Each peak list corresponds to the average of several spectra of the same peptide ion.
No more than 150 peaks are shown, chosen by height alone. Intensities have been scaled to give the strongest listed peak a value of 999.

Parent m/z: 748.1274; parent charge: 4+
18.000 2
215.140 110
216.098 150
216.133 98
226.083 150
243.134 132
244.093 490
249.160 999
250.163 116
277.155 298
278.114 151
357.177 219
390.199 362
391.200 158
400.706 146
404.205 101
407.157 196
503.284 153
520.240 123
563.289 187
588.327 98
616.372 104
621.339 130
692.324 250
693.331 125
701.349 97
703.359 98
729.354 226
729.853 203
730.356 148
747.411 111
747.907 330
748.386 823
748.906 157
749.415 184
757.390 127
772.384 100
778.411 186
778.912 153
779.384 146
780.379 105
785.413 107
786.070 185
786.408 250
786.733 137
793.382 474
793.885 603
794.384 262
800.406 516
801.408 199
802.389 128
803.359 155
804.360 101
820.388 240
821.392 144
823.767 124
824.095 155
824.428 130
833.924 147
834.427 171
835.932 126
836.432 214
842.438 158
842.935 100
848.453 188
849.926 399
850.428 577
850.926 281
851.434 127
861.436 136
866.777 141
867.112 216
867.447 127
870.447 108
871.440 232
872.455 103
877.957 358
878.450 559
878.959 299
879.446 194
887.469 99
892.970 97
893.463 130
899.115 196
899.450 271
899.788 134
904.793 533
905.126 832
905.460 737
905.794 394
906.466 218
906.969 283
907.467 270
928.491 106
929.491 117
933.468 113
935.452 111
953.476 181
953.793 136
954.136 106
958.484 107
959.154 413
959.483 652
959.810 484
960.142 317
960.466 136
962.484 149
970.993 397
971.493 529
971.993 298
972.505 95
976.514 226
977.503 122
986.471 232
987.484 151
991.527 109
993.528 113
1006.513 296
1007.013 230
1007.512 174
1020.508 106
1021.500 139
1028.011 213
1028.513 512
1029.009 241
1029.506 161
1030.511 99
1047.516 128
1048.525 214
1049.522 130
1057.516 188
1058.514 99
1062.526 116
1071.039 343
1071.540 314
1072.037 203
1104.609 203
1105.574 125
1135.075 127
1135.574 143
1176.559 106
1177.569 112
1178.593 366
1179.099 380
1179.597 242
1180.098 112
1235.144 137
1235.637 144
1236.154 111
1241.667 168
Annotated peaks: y3 +NEK = 390.199, y4 +I = 503.284, y5 +L = 616.372, y7 +TM = 848.453, y8 +Q = 976.514, y9 +K = 1104.609, y10 +H = 1241.667, y10++ = 621.339, y12++ +WQ = 778.411, y13++ +Q = 842.438, y14++ +A = 877.957, y15++ +W = 970.993, y16++ +A = 1006.513, y17++ +E = 1071.039, y18++ +K = 1135.075, y19++ +S = 1178.593, y19+++ = 786.070, y20++ +I = 1235.144, y20+++ = 823.767, y21+++ +E = 866.777, b2 +IY = 277.155, y13-NH3++ = 833.924, y15-NH3++ = 962.484, b17-H2O++ = 1062.526, a2 = 249.160, internal INE = 357.177, a2 13C = 250.163, y3 13C = 391.200, y12++ 13C = 778.912, y19+++ 13C = 786.408, y19+++ 13C2 = 786.733, y20+++ 13C = 824.095, y20+++ 13C2 = 824.428, y13-NH3++ 13C = 834.427, y13++ 13C = 842.935, y21+++ 13C = 867.112, y21+++ 13C2 = 867.447, y14++ 13C = 878.450, y14++ 13C2 = 878.959, y14++ 13C3 = 879.446, y15++ 13C = 971.493, y15++ 13C2 = 971.993, y15++ 13C3 = 972.505, y8 13C = 977.503, y16++ 13C = 1007.013, y16++ 13C2 = 1007.512, y17++ 13C = 1071.540, y17++ 13C2 = 1072.037, y18++ 13C = 1135.574, y19++ 13C = 1179.099, y19++ 13C2 = 1179.597, y19++ 13C3 = 1180.098, y20++ 13C = 1235.637, y20++ 13C2 = 1236.154
Peptide call: IYN[Deamidated]EISKEAWAQWQHKQTMLINEK
Chance of being right: 0.99
Competing matches: none close
Molecular formula: C135H205N35O40S; Matched intensity: 37%

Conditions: Taxonomy: Escherichia coli. Fragmentation technique: HCD.